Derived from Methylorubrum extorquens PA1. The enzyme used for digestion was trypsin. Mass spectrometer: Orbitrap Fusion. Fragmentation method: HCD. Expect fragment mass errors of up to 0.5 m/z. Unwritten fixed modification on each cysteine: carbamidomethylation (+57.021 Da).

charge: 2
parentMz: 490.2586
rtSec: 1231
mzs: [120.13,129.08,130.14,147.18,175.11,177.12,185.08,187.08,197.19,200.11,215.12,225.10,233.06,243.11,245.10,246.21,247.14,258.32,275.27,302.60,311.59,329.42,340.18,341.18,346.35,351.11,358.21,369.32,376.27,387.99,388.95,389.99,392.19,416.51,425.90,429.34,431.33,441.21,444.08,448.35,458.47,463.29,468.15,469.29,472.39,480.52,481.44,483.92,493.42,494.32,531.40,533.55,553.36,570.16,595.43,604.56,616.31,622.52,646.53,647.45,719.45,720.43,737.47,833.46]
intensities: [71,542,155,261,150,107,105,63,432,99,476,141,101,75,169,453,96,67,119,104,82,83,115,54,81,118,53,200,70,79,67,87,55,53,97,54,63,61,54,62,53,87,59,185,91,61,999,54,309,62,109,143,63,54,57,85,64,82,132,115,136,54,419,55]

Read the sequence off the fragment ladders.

The precursor ion (m/z 490.2586, charge 2+) has a neutral mass of 978.503 Da.

Start at 19.018 (water plus a proton) and follow the y series from the C-terminus:
y1 147.18: +128.16 = K/Q
y2 275.27: +128.09 = K/Q
y3 346.35: +71.08 = A
y4 493.42: +147.07 = F
y5 622.52: +129.10 = E
y6 737.47: +114.95 = D
Subtract the last y ion from the whole peptide (MH+): 242.04 = a gap (could be E + L/I, or K/Q + N, in either order)

The b series is read from the N-terminus and starts from a proton (1.007):
b2 243.11: +242.10 = a gap (could be E + L/I, or K/Q + N, in either order)
b3 358.21: +115.10 = D

So far the sequence reads <242.10>DEFA(K/Q)(K/Q), with masses in place of the unread parts.

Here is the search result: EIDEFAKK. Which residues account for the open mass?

242.10 Da is EI, whose residues add up to 242.127.
Whole peptide: calculated 978.502 Da, measured 978.503.

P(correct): 0.99
Ions assigned: 120.13 = imm F, 129.08 = y1-H2O+, 147.18 = y1+, 215.12 = a2+, 225.10 = b2-H2O+, 243.11 = b2+, 258.32 = y2-NH3+, 275.27 = y2+, 340.18 = b3-H2O+, 346.35 = y3+, 358.21 = b3+, 369.32 = y6++, 425.90 = y7++, 469.29 = b4-H2O+, 481.44 = precursor-H2O++, 493.42 = y4+, 494.32 = y4+ iso1, 616.31 = b5-H2O+, 622.52 = y5+, 719.45 = y6-H2O+, 737.47 = y6+